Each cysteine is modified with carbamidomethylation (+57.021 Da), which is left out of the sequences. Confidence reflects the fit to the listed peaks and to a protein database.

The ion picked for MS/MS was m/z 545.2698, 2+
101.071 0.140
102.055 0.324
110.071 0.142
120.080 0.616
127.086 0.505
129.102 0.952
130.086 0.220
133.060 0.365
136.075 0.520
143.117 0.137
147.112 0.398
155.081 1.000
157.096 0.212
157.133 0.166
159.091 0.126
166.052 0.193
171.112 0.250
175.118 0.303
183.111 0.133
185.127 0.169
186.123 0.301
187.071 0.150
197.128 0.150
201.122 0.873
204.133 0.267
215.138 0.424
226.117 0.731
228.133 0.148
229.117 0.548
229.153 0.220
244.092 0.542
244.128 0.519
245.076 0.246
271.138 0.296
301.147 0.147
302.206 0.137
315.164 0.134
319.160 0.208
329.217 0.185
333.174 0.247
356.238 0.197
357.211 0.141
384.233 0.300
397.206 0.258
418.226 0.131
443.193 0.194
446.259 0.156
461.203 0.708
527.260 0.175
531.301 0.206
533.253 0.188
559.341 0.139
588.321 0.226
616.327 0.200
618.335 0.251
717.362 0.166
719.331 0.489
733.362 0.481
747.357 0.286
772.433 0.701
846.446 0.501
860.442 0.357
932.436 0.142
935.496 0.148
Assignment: DQLDQLAMR, medium
Observed mass: 1088.525 Da
Interpreted peaks:
101.071 0.140 immonium Q
102.055 0.324 ?
110.071 0.142 ?
120.080 0.616 ?
127.086 0.505 ?
129.102 0.952 ?
130.086 0.220 ?
133.060 0.365 ?
136.075 0.520 ?
143.117 0.137 ?
147.112 0.398 ?
155.081 1.000 ?
157.096 0.212 ?
157.133 0.166 ?
159.091 0.126 ?
166.052 0.193 ?
171.112 0.250 ?
175.118 0.303 y1
183.111 0.133 ?
185.127 0.169 ?
186.123 0.301 ?
187.071 0.150 ?
197.128 0.150 ?
201.122 0.873 ?
204.133 0.267 ?
215.138 0.424 ?
226.117 0.731 ?
228.133 0.148 ?
229.117 0.548 ?
229.153 0.220 ?
244.092 0.542 b2
244.128 0.519 ?
245.076 0.246 ?
271.138 0.296 ?
301.147 0.147 ?
302.206 0.137 ?
315.164 0.134 ?
319.160 0.208 ?
329.217 0.185 ?
333.174 0.247 ?
356.238 0.197 ?
357.211 0.141 ?
384.233 0.300 ?
397.206 0.258 ?
418.226 0.131 ?
443.193 0.194 ?
446.259 0.156 ?
461.203 0.708 ?
527.260 0.175 ?
531.301 0.206 ?
533.253 0.188 ?
559.341 0.139 ?
588.321 0.226 ?
616.327 0.200 ?
618.335 0.251 y5
717.362 0.166 ?
719.331 0.489 ?
733.362 0.481 y6
747.357 0.286 ?
772.433 0.701 ?
846.446 0.501 y7
860.442 0.357 ?
932.436 0.142 ?
935.496 0.148 ?

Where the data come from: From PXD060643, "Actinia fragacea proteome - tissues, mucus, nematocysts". Organism(s): Actinia fragacea. Sample conditions: extract: SDT buffer protein extract, trypsin digest. Protein digestion was performed with trypsin. Recorded with HCD fragmentation (instrument: Q Exactive HF).